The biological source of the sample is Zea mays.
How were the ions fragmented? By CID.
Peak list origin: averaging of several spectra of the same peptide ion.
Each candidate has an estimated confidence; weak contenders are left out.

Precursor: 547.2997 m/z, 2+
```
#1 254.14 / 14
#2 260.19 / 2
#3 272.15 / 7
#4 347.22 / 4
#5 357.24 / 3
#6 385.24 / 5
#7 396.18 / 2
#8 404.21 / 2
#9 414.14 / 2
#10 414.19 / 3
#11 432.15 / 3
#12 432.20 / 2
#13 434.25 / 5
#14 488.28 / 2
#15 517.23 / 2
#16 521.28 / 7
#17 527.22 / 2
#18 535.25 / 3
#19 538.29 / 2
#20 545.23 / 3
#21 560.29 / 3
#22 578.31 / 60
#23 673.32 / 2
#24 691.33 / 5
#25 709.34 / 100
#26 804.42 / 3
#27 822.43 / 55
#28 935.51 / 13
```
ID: GTLLMGSSSLK (0.99)
Matched intensity: 91%
Backbone bonds with an ion: 8 of 10
Taxon: Zea mays
Labelled peaks: 260.19 (y2), 347.22 (y3), 434.25 (y4), 521.28 (y5), 578.31 (y6), 709.34 (y7), 822.43 (y8), 935.51 (y9), 272.15 (b3), 385.24 (b4), 560.29 (y6-18), 691.33 (y7-18), 804.42 (y8-18), 254.14 (b3-18), 357.24 (a4), 538.29 (p-18^2+)